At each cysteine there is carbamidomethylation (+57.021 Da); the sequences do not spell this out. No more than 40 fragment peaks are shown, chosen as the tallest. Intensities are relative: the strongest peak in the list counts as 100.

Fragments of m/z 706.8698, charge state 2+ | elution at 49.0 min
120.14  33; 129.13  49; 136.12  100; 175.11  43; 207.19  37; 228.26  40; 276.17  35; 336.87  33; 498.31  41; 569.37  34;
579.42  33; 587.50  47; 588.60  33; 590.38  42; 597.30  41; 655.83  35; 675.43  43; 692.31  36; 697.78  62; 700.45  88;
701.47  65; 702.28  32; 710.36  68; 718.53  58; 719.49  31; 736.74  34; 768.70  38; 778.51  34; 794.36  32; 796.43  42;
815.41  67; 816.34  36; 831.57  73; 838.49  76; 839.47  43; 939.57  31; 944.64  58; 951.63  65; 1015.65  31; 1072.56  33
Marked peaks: [(175.11, "y1 +R"), (498.31, "y4 +EHG"), (597.30, "y5 +V"), (710.36, "y6 +I"), (838.49, "y7 +Q"), (951.63, "y8 +L"), (569.37, "y10++ +SV"), (276.17, "b3 +GM[Oxidation]A"), (697.78, "parent-H2O++"), (839.47, "y7 isotope")]
Candidates, best first:
1. GM[Oxidation]ASVLQIVEHGR (confident)
PTMs: oxidation on M2; Theoretical neutral mass: 1411.7242 Da; Precursor error: +0.6 ppm; Explained intensity: 27%; Cleavages seen: 7 of 12; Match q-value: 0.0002; Organism: Toxoplasma gondii; Neutral mass: 1411.725 Da

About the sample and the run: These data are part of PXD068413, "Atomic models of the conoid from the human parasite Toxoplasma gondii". Species sampled: Toxoplasma gondii. The peptides come from proteins digested with trypsin. Note that the instrument was Orbitrap Eclipse. Expect fragment mass errors of up to 0.5 m/z.